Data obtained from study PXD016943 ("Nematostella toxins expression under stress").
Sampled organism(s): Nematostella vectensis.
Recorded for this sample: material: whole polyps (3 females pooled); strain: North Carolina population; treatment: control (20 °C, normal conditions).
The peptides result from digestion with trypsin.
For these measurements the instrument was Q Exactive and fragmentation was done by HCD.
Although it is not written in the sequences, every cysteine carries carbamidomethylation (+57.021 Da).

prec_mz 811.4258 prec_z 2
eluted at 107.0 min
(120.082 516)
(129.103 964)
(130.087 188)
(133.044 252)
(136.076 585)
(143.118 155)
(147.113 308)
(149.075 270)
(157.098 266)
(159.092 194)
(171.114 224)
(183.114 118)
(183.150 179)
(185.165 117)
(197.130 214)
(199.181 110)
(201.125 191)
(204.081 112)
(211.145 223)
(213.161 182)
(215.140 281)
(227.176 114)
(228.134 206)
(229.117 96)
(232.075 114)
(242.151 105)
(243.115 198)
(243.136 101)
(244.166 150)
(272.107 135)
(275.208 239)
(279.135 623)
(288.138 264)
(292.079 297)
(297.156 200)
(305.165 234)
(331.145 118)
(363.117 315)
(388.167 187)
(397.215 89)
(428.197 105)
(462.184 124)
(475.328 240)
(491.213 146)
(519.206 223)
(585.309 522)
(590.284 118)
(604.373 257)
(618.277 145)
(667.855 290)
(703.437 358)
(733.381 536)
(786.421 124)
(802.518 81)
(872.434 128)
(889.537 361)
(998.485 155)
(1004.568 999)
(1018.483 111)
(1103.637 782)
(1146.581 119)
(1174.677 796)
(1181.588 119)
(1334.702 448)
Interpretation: GVMCAVDSVVESLKK
Estimated probability: 99%
PTMs: only the fixed ones; Molecular formula: C68H120N18O23S2; Mass error: +9.6 ppm; Explained intensity: 61%; Backbone bonds with an ion: 12 of 14; Organism: Nematostella vectensis; Observed mass: 1620.837 Da; Stretches of unproven order: G1-V2, S12-L13
Peak assignments: y1 = 147.113 | y2 = 275.208 | y4 = 475.328 | y5 = 604.373 | y6 = 703.437 | y7 = 802.518 | y8 = 889.537 | y9 = 1004.568 | y10 = 1103.637 | y11 = 1174.677 | y12 = 1334.702 | y12 2+ = 667.855 | y13 2+ = 733.381 | b2 = 157.098 | b3 = 288.138 | b5 = 519.206 | b6 = 618.277 | b10 = 1018.483 | y1-NH3 = 130.087 | a2 = 129.103 | a5 = 491.213 | a6 = 590.284 | int. AV-CO = 143.118 | int. AV = 171.114 | int. SL-H2O = 183.114 | int. SL = 201.125 | int. CA-CO = 204.081 | int. VE = 229.117 | int. CA = 232.075 | int. MC = 292.079 | int. CAV = 331.145 | int. MCA = 363.117 | int. VMCA = 462.184 | immonium C(cam) = 133.044